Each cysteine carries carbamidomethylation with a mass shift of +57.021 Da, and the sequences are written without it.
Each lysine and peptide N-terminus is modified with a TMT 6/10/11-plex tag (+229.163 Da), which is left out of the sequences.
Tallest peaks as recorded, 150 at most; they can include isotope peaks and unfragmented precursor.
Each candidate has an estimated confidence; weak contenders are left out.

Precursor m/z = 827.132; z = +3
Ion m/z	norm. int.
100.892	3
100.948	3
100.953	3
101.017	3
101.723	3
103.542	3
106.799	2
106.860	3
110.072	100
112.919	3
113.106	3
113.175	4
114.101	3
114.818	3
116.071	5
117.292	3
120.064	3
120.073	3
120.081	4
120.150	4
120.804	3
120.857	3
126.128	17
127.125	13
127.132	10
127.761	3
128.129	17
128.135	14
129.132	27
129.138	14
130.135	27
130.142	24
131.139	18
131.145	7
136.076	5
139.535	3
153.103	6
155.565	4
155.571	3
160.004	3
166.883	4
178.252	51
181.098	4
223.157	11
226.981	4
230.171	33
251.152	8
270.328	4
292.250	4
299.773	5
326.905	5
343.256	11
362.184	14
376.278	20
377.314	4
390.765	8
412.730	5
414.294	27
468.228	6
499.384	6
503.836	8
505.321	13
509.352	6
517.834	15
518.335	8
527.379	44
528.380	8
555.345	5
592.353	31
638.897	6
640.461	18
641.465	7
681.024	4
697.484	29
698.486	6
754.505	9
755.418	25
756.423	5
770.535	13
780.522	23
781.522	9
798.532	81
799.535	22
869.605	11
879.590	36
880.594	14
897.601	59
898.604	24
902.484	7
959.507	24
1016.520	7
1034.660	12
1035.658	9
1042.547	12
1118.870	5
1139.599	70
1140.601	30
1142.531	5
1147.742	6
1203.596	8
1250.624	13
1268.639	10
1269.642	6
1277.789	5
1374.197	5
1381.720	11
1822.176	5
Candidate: LAIIGTVHIEPM[Oxidation]GFYSEK
Est. probability: 0.99
Mods: oxidation on M12
Molecular formula: C109[13C]8H185N23[15N]2O31S
Share of listed intensity explained: 80%
Bond coverage: 16 of 17
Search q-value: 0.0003
Precursor neutral mass: 2478.374 Da
Order not shown by the fragments: P11-M12
Fragment matches:
m/z 110.07: immonium H
m/z 120.08: immonium F
m/z 126.13: tag reporter
m/z 127.13: tag reporter
m/z 127.13: tag reporter
m/z 128.13: tag reporter
m/z 128.14: tag reporter
m/z 129.13: tag reporter
m/z 129.14: tag reporter
m/z 130.14: tag reporter
m/z 130.14: tag reporter
m/z 131.14: tag reporter
m/z 131.15: tag reporter
m/z 136.08: immonium Y
m/z 223.16: int. HI-28
m/z 230.17: intact tag
m/z 251.15: int. HI
m/z 343.26: b1
m/z 376.28: y1
m/z 414.29: b2
m/z 499.38: a3
m/z 505.32: y2
m/z 517.83: b8(2+)
m/z 518.34: b8(2+)+i
m/z 527.38: b3
m/z 528.38: b3+i
m/z 592.35: y3
m/z 638.90: b10(2+)
m/z 640.46: b4
m/z 641.47: b4+i
m/z 697.48: b5
m/z 698.49: b5+i
m/z 755.42: y4
m/z 756.42: y4+i
m/z 770.54: a6
m/z 780.52: b6-18
m/z 781.52: b6-18+i
m/z 798.53: b6
m/z 799.54: b6+i
m/z 869.61: a7
m/z 879.59: b7-18
m/z 880.59: b7-18+i
m/z 897.60: b7
m/z 898.60: b7+i
m/z 902.48: y5
m/z 959.51: y6
m/z 1034.66: b8
m/z 1035.66: b8+i
m/z 1042.55: y7-64
m/z 1139.60: y8-64
m/z 1140.60: y8-64+i
m/z 1147.74: b9
m/z 1203.60: y8
m/z 1268.64: y9-64
m/z 1269.64: y9-64+i
m/z 1381.72: y10-64

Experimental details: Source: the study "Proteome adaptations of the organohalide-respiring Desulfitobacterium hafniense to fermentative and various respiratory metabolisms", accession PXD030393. Sample organism: Desulfitobacterium hafniense DCB-2. Recorded for this sample: strain: DCB-2; material: cells; extract: OFF-Gel peptide fraction; fraction: 05. The sample was digested using trypsin. Instrument = Orbitrap Fusion Lumos; fragmentation = HCD.